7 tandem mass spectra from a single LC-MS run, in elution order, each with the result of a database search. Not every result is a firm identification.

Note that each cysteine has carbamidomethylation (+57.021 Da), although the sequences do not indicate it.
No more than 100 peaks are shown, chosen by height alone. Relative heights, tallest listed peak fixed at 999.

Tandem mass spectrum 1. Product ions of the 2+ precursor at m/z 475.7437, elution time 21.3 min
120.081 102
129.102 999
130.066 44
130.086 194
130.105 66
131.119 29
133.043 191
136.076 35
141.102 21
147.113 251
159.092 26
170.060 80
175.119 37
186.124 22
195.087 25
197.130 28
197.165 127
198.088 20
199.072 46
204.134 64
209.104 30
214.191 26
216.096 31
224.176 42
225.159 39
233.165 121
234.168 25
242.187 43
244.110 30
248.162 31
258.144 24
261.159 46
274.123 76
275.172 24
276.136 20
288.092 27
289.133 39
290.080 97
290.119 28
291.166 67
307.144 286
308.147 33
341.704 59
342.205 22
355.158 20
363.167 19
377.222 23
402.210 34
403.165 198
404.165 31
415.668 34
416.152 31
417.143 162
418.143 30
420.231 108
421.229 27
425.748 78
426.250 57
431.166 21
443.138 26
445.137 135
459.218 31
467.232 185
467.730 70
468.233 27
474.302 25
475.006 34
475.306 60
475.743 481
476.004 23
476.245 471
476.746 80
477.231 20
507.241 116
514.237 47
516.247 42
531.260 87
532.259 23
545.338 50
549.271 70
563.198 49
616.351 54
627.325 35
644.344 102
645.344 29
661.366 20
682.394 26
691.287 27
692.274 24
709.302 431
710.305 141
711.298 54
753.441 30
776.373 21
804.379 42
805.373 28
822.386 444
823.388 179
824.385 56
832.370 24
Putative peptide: KLCELCK (almost certain, 99%)
Calculated monoisotopic mass: 949.4725 Da
Assignments:
129.102: y1-H2O
130.086: y1-NH3
130.105: y1-H2O+i
133.043: imm. C(cam)
147.113: y1
214.191: a2
224.176: b2-H2O
225.159: b2-NH3
242.187: b2
289.133: y2-H2O
290.119: y2-NH3
307.144: y2
308.147: y2+i
355.158: y5²⁺
403.165: int(LCE)
404.165: int(LCE)+i
420.231: y3
467.232: prec-NH3²⁺
467.730: prec-NH3²⁺+i
468.233: prec-NH3²⁺+2i
475.743: prec²⁺
476.245: prec²⁺+i
476.746: prec²⁺+2i
514.237: b4-NH3
516.247: int(LCEL)
531.260: b4
532.259: b4+i
549.271: y4
563.198: int(CELC)
616.351: a5
644.344: b5
645.344: b5+i
691.287: y5-H2O
692.274: y5-NH3
709.302: y5
710.305: y5+i
804.379: b6
822.386: y6
823.388: y6+i
824.385: y6+2i

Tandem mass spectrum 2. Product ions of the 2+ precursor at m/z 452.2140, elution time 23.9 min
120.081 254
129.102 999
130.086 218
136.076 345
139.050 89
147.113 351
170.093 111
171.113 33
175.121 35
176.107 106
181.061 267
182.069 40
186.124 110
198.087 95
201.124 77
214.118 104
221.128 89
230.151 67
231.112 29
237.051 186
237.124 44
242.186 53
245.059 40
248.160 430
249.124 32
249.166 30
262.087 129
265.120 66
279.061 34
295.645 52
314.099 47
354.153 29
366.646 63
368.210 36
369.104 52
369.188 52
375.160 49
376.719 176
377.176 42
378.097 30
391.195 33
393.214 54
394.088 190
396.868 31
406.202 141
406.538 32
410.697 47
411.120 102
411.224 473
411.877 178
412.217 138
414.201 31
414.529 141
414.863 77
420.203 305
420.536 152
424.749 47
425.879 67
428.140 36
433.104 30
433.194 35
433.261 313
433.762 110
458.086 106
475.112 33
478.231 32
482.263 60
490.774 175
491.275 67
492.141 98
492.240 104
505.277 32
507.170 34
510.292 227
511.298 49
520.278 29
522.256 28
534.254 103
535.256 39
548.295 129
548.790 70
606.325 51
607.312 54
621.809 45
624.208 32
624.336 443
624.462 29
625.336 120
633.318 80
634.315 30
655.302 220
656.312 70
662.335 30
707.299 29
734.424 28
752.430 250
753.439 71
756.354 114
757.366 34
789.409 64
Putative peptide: FTYTSER (more likely than not, 65%)
Assignments:
120.081: imm. F
136.076: imm. Y
175.121: y1
221.128: a2
231.112: b2-H2O
249.124: b2
391.195: y3
492.240: y4
655.302: y5
756.354: y6

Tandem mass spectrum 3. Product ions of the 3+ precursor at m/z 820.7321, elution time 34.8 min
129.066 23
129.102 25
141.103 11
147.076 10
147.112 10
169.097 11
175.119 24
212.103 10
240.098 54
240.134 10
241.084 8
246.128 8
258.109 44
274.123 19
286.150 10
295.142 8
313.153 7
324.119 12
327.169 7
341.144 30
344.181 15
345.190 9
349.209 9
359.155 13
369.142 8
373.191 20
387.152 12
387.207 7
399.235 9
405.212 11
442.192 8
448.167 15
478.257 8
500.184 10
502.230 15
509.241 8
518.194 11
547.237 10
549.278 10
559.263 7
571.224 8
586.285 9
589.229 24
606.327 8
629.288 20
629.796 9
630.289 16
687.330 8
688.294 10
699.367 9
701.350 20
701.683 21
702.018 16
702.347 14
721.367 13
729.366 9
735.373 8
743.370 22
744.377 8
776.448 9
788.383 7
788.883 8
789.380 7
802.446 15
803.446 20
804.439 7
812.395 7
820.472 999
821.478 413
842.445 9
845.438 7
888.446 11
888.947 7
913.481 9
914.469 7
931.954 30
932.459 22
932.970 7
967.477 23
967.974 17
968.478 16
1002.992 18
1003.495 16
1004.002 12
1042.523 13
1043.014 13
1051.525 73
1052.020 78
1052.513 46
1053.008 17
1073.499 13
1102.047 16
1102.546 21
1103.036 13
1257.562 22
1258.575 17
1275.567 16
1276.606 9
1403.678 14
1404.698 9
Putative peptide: EQTPAASSTAIKW(ox)CAVGHAETTK (highly likely, 90%)
Calculated monoisotopic mass: 2459.1751 Da
Assignments:
129.102: y1-H2O
141.103: int(PA-CO)
147.112: y1
169.097: int(PA)
240.098: b2-H2O
240.134: int(PAA)
241.084: b2-NH3
258.109: b2
327.169: int(QTP)
341.144: b3-H2O
349.209: y3
359.155: b3
478.257: y4
509.241: b5-H2O
549.278: y5
629.288: y11-H2O²⁺
701.350: y20³⁺
701.683: y20³⁺+i
702.018: y20³⁺+2i
702.347: y20³⁺+3i
743.370: y7
744.377: y7+i
842.445: y8
888.446: y16²⁺
888.947: y16²⁺+i
913.481: y9
931.954: y17²⁺
932.459: y17²⁺+i
967.477: y18²⁺
967.974: y18²⁺+i
968.478: y18²⁺+2i
1002.992: y19²⁺
1003.495: y19²⁺+i
1004.002: y19²⁺+2i
1042.523: y20-H2O²⁺
1051.525: y20²⁺
1052.020: y20²⁺+i
1052.513: y20²⁺+2i
1053.008: y20²⁺+3i
1073.499: y10
1102.047: y21²⁺
1102.546: y21²⁺+i
1257.562: y11-H2O
1258.575: y11-H2O+i
1275.567: y11
1403.678: y12

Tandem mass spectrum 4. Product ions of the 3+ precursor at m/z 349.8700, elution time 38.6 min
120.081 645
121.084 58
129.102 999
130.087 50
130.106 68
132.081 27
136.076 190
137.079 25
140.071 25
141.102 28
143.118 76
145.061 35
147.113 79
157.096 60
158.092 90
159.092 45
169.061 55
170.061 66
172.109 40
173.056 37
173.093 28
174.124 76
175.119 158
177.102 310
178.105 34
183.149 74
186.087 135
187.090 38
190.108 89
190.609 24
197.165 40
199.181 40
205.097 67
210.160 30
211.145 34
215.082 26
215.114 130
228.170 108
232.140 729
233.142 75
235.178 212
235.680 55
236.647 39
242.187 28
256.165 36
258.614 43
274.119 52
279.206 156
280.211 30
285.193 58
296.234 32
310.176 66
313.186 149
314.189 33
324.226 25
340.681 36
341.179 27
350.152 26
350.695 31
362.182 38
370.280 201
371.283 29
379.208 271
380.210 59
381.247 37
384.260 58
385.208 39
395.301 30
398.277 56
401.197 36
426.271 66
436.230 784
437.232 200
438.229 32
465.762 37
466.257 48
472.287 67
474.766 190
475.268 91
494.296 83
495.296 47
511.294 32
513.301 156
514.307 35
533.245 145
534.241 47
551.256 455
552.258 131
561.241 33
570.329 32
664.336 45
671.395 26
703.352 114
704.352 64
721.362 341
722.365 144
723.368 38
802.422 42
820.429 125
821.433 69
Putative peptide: VKVGIN(deam)GFGR (almost certain, 99%)
Calculated monoisotopic mass: 1046.5873 Da
Assignments:
120.081: imm. F
121.084: imm. F+i
129.102: int(VG-CO)
130.106: int(VG-CO)+i
145.061: int(N(deam)G-CO)
157.096: int(VG)
158.092: y1-NH3
173.056: int(N(deam)G)
175.119: y1
177.102: int(GF-CO)
178.105: int(GF-CO)+i
190.108: y3²⁺
190.609: y3²⁺+i
205.097: int(GF)
210.160: b2-H2O
211.145: b2-NH3
215.114: y2-NH3
228.170: b2
232.140: y2
233.142: y2+i
285.193: int(KVG)
362.182: y3-NH3
379.208: y3
380.210: y3+i
384.260: b4
385.208: int(VGIN(deam))
398.277: int(KVGI)
436.230: y4
437.232: y4+i
466.257: y9-NH3²⁺
474.766: y9²⁺
475.268: y9²⁺+i
551.256: y5
552.258: y5+i
664.336: y6
721.362: y7
722.365: y7+i
723.368: y7+2i
820.429: y8
821.433: y8+i

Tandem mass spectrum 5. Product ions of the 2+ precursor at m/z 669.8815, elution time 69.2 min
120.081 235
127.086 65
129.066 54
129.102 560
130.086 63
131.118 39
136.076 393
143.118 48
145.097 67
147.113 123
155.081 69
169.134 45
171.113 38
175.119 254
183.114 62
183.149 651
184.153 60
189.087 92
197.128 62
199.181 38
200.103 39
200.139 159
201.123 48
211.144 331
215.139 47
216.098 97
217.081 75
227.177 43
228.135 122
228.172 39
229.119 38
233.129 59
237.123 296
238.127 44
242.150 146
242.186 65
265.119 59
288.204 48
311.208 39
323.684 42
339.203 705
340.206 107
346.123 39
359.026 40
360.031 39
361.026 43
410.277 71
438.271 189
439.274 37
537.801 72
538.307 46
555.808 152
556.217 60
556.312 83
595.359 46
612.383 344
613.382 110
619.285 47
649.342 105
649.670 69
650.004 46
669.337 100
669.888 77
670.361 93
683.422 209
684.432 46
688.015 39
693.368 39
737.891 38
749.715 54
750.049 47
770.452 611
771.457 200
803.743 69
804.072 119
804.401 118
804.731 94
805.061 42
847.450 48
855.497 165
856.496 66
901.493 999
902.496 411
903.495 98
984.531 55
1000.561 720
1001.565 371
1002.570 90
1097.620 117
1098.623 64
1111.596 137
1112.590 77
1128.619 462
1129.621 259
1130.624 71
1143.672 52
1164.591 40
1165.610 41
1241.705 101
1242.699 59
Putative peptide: PLQVMSAPNLLR (almost certain, 99%)
Calculated monoisotopic mass: 1337.7489 Da
Assignments:
175.119: y1
183.149: a2
184.153: a2+i
199.181: int(LL-CO)
200.139: int(QV-CO)
211.144: b2
227.177: int(LL)
228.135: int(QV)
242.150: int(LQ)
288.204: y2
311.208: a3
339.203: b3
340.206: b3+i
410.277: a4
438.271: b4
439.274: b4+i
555.808: y10-H2O²⁺
556.312: y10-H2O²⁺+i
595.359: y5-NH3
612.383: y5
613.382: y5+i
683.422: y6
770.452: y7
771.457: y7+i
901.493: y8
902.496: y8+i
903.495: y8+2i
1000.561: y9
1001.565: y9+i
1002.570: y9+2i
1111.596: y10-NH3
1128.619: y10
1129.621: y10+i
1130.624: y10+2i
1241.705: y11
1242.699: y11+i

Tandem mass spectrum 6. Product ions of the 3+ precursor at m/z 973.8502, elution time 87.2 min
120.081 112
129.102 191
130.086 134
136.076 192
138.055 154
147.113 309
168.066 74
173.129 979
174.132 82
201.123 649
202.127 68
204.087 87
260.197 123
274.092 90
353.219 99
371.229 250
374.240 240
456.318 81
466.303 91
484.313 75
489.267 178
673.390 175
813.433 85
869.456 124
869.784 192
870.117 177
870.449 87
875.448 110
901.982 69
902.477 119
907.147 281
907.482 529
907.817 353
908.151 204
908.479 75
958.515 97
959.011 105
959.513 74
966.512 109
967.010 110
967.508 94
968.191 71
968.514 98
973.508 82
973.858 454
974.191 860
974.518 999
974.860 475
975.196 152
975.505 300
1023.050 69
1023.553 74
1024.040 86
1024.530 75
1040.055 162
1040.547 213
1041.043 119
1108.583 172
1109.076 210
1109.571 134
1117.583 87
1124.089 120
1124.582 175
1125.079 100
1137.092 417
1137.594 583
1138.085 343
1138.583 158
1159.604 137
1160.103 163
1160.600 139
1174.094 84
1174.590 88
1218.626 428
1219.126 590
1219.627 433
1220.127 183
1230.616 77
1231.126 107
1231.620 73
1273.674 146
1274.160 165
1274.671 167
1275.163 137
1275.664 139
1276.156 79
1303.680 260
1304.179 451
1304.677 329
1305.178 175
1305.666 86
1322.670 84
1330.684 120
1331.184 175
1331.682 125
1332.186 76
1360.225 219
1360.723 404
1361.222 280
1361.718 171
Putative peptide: TVLGLYGHYIRPQVGNYLSDAIDNIK (almost certain, 99%)
Calculated monoisotopic mass: 2918.5290 Da
Assignments:
129.102: y1-H2O
130.086: y1-NH3
136.076: imm. Y
147.113: y1
173.129: a2
174.132: a2+i
201.123: b2
202.127: b2+i
260.197: y2
353.219: b4-H2O
371.229: b4
374.240: y3
456.318: a5
466.303: b5-H2O
484.313: b5
489.267: y4
673.390: y6
869.456: y23³⁺
869.784: y23³⁺+i
870.117: y23³⁺+2i
870.449: y23³⁺+3i
875.448: y8
901.982: y16²⁺
902.477: y16²⁺+i
907.147: y24³⁺
907.482: y24³⁺+i
907.817: y24³⁺+2i
908.151: y24³⁺+3i
958.515: y17²⁺
959.011: y17²⁺+i
959.513: y17²⁺+2i
966.512: b17²⁺
967.010: b17²⁺+i
967.508: b17²⁺+2i
968.191: prec-NH3³⁺
973.858: prec³⁺
974.191: prec³⁺+i
974.518: prec³⁺+2i
974.860: prec³⁺+3i
1023.050: b18²⁺
1023.553: b18²⁺+i
1040.055: y18²⁺
1108.583: y19²⁺
1109.076: y19²⁺+i
1109.571: y19²⁺+2i
1124.089: b20²⁺
1124.582: b20²⁺+i
1125.079: b20²⁺+2i
1137.092: y20²⁺
1137.594: y20²⁺+i
1159.604: b21²⁺
1160.103: b21²⁺+i
1160.600: b21²⁺+2i
1218.626: y21²⁺
1219.126: y21²⁺+i
1219.627: y21²⁺+2i
1220.127: y21²⁺+3i
1273.674: b23²⁺
1303.680: y23²⁺
1304.179: y23²⁺+i
1304.677: y23²⁺+2i
1305.178: y23²⁺+3i
1322.670: y12
1330.684: b24²⁺
1331.184: b24²⁺+i
1331.682: b24²⁺+2i
1332.186: b24²⁺+3i
1360.225: y24²⁺
1360.723: y24²⁺+i
1361.222: y24²⁺+2i
1361.718: y24²⁺+3i

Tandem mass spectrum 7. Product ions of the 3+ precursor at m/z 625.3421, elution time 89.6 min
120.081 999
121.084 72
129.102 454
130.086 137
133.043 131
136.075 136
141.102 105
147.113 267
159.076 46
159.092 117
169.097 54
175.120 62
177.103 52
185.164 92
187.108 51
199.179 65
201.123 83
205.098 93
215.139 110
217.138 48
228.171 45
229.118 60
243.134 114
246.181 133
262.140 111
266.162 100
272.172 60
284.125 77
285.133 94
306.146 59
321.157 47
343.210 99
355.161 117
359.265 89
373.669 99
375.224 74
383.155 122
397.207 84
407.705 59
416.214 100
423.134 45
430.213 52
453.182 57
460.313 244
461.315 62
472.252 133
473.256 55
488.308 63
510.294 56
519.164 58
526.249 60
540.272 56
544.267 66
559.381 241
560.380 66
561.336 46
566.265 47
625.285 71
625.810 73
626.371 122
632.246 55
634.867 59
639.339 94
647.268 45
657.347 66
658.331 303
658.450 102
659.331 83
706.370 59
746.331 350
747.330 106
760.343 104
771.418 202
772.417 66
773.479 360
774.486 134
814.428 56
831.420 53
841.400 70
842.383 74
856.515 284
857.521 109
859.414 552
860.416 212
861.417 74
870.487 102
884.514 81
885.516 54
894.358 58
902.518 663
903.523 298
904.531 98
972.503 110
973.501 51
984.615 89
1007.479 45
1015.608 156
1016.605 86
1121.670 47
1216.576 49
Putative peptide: VKNSN(deam)SDLIEDVVTLVK (about even, 50%) or VKN(deam)SNSDLIEDVVTLVK (about even, 45%)
Positional isomers that this scan does not fully resolve.
Assignments (top candidate):
129.102: y1-H2O
130.086: y1-NH3
147.113: y1
228.171: b2
246.181: y2
359.265: y3
373.669: b7²⁺
430.213: b8²⁺
460.313: y4
461.315: y4+i
544.267: b5
559.381: y5
560.380: y5+i
658.450: y6
746.331: b7
747.330: b7+i
773.479: y7
774.486: y7+i
831.420: a8
841.400: b8-H2O
842.383: b8-NH3
859.414: b8
860.416: b8+i
861.417: b8+2i
884.514: y8-H2O
885.516: y8-H2O+i
902.518: y8
903.523: y8+i
904.531: y8+2i
972.503: b9
973.501: b9+i
1015.608: y9
1016.605: y9+i
1216.576: b11

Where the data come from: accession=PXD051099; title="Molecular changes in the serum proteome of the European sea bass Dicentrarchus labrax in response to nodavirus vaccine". The sample was prepared from Dicentrarchus labrax. Recorded for this sample: material: blood serum. For digestion, trypsin was used. MS/MS acquired on Orbitrap Exploris 480.